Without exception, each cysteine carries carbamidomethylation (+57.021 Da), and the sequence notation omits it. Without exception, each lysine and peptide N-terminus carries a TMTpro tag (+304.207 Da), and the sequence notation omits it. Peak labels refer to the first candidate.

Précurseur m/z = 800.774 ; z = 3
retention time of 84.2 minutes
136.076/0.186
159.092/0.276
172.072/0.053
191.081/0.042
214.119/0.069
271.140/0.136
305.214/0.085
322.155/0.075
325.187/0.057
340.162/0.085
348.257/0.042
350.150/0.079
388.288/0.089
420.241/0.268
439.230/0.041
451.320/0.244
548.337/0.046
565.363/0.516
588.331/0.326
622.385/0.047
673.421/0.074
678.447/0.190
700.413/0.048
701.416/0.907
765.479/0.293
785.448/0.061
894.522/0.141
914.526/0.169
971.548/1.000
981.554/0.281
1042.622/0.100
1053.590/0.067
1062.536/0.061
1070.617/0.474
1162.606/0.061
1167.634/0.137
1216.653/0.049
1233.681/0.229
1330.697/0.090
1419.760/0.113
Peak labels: [(971.548, "b7"), (701.416, "b4"), (565.363, "y2"), (1070.617, "b8"), (588.331, "b3"), (765.479, "y4"), (981.554, "y6"), (159.092, "immonium W"), (420.241, "b1"), (451.320, "y1"), (1233.681, "b9"), (678.447, "y3"), (136.076, "immonium Y"), (914.526, "b6"), (894.522, "y5"), (1167.634, "y7"), (271.140, "int VNG"), (1419.760, "b10"), (1042.622, "a8"), (1330.697, "y8"), (305.214, "tag ion"), (350.150, "int YW"), (322.155, "int YW-CO"), (673.421, "a4"), (214.119, "int VN"), (1053.590, "b8-NH3"), (172.072, "int NG"), (1216.653, "b9-NH3"), (548.337, "y2-NH3")]
Potential peptides:
1. DPAIVNGVYWSESLNK (0.99)
Modified residues: only the fixed ones
Formula: C97[13C]14H172N22[15N]4O32
Backbone bonds with an ion: 13 of 15
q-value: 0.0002
Protein's organism: Rattus norvegicus

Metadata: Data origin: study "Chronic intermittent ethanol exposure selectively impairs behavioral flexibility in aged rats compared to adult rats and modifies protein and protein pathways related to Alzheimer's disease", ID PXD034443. The sample derives from Rattus norvegicus. Experimental condition: material: hippocampus; time: aged (70 weeks old at start); tmt mix: ethanol gavage and water gavage rats; fraction: 4. The peptides come from proteins digested with trypsin. Mass spectrometer used: Q Exactive HF.